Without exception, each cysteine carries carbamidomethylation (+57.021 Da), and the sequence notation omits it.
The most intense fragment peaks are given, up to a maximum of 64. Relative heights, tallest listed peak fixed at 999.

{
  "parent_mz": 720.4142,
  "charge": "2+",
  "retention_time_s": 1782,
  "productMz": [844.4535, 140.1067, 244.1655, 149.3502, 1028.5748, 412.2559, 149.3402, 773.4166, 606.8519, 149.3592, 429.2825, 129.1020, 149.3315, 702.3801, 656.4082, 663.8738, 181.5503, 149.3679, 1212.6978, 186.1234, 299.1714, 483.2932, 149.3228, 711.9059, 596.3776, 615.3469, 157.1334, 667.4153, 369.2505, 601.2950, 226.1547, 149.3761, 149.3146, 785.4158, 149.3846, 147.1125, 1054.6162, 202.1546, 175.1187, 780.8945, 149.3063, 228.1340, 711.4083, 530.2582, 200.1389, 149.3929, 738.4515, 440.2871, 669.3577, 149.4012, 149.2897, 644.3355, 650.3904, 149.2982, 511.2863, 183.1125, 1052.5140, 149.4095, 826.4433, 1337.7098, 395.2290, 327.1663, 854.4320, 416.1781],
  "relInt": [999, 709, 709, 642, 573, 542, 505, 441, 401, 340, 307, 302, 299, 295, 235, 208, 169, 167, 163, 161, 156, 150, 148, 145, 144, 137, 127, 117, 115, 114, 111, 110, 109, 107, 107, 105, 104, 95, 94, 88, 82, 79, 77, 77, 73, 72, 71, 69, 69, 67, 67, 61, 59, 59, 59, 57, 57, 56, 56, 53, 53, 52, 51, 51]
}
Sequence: LNK[Propionyl]K[Propionyl]AASGEGKPK
Reliability: 0.90
Not ruled out: -
Molecular formula: C63H110N18O20 | Matched intensity: 56% | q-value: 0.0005 | Source protein: Histone H1.3 (H1-3, P16402) | Position in protein: 108-120 | Species: Homo sapiens | Measured neutral mass: 1438.814 Da | Order not shown by the fragments: G8-E9, G10-K11
Labelled peaks:
129.1020	y1-H2O
147.1125	y1
186.1234	int. GK
200.1389	a2
226.1547	y2-H2O
228.1340	b2
244.1655	y2
299.1714	y6-H2O^2+
369.2505	int. K[Propionyl]K[Propionyl]
395.2290	b3-NH3
412.2559	b3
429.2825	y4
440.2871	int. K[Propionyl]K[Propionyl]A
483.2932	int. NK[Propionyl]K[Propionyl]
596.3776	b4
606.8519	y11^2+
615.3469	y6
650.3904	b5-NH3
663.8738	y12^2+
667.4153	b5
702.3801	y7
711.4083	precursor-H2O^2+
711.9059	precursor-NH3^2+
738.4515	b6
773.4166	y8
826.4433	y9-H2O
844.4535	y9
1028.5748	y10
1212.6978	y11

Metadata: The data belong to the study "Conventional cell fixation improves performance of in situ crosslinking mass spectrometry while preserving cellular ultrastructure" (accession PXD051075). Species in the dataset: Escherichia coli and Homo sapiens. Experimental condition: strain: A549; material: cells; treatment: 4% formaldehyde fixation; dose: 1 mM labeling reagent; time: 30 min labeling; medium: Ham's F-12K with 10% FBS. Protein cleavage by trypsin. Peptides were fragmented with HCD and the spectra were recorded on Orbitrap Eclipse.